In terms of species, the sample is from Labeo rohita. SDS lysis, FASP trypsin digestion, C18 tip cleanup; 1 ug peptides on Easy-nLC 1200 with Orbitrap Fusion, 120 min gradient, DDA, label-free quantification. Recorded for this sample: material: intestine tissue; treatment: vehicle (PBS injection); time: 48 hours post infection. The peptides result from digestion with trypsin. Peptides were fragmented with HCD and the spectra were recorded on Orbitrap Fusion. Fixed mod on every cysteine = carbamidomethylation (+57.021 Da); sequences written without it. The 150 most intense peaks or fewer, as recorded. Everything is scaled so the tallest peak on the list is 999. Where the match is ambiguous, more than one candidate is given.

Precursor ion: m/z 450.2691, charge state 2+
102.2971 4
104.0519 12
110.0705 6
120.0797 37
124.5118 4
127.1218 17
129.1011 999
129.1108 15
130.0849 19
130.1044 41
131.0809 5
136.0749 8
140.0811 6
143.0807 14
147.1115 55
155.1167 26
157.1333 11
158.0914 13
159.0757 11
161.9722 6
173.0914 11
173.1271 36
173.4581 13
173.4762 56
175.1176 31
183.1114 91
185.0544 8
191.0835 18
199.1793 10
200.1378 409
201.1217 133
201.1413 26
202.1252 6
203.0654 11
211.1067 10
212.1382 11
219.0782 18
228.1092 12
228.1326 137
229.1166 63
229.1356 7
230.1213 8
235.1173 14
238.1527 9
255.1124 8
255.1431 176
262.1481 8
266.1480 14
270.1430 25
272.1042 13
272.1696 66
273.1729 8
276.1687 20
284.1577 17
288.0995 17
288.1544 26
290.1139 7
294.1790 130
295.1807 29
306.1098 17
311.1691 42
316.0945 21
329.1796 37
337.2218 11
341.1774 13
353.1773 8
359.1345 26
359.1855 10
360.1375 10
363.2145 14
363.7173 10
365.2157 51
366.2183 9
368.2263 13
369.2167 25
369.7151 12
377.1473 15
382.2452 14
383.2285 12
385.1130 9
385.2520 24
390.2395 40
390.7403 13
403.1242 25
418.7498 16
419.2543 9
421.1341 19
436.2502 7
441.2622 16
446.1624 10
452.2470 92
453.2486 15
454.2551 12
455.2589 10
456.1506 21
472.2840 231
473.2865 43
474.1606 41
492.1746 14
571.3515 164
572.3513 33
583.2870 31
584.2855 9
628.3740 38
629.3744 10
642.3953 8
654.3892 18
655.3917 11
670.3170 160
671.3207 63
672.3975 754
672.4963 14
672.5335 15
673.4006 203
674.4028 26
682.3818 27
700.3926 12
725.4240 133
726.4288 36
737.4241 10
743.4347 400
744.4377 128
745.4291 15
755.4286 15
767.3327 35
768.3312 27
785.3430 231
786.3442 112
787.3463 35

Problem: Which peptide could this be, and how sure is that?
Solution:
1) KALDSLPR (confident)

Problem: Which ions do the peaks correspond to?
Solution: imm. R at 129.1108, y1-NH3 at 158.0914, y1 at 175.1176, b2-NH3 at 183.1114, b2 at 200.1378, b2 isotope at 201.1413, y4-NH3++ at 228.1326, y2-NH3 at 255.1431, y2 at 272.1696, y2 isotope at 273.1729, b7++ at 363.2145, b7++ isotope at 363.7173, y3-NH3 at 368.2263, y3 at 385.2520, precursor-H2O++ at 441.2622, y4 at 472.2840, y4 isotope at 473.2865, y6-H2O at 682.3818, y6 at 700.3926
Probably co-isolated: IDSMSAFK/2 at m/z 449.72, with y1 at 147.1115, b2 at 229.1166, y2 at 294.1790, y3 at 365.2157, y4 at 452.2470, y5 at 583.2870, y6 at 670.3170, y7 at 785.3430